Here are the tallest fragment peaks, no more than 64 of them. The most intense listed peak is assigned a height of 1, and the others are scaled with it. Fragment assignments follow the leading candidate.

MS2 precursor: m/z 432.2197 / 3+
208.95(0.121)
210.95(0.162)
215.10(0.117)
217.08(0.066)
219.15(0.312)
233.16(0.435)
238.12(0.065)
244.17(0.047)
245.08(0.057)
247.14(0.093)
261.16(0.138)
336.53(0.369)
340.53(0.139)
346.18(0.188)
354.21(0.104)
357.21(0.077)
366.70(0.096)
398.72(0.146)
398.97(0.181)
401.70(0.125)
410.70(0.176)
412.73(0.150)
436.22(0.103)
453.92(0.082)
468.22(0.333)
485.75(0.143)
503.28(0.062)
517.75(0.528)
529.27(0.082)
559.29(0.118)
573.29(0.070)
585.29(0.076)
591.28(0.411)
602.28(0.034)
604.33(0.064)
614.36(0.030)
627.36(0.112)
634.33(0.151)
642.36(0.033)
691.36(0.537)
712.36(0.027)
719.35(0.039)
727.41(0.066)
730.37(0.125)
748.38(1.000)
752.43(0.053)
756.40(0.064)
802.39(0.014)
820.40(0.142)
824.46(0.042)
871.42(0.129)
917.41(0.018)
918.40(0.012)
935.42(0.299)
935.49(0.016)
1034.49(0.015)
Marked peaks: 634.33 -> y5, 691.36 -> y6 +G, 346.18 -> y6++, 820.40 -> y7 +E, 410.70 -> y7++, 935.42 -> y8 +D, 468.22 -> y8++, 1034.49 -> y9 +V, 517.75 -> y9++, 591.28 -> y10++ +F, 261.16 -> b2 +IF, 627.36 -> y6-CH4SO, 756.40 -> y7-CH4SO, 802.39 -> y7-H2O, 401.70 -> y7-H2O++, 871.42 -> y8-CH4SO, 917.41 -> y8-H2O, 918.40 -> y8-NH3, 436.22 -> y8-CH4SO++, 485.75 -> y9-CH4SO++, 559.29 -> y10-CH4SO++, 233.16 -> a2, 215.10 -> internal VD, 217.08 -> internal DE-CO, 219.15 -> internal FV-CO, 245.08 -> internal DE, 247.14 -> internal FV
Top candidate: IFVDEGPSM[+15.9949]KR
ID confidence: near certain
Also possible: none close
Modifications: oxidation on M9
Chemical formula: C56H91N15O18S
Theoretical neutral mass: 1293.6387 Da
Share of listed intensity explained: 58%
Bonds covered: 6 of 10

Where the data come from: Proteolytic enzyme: trypsin. Spectra were acquired by HCD fragmentation; the instrument was Orbitrap Exploris 480.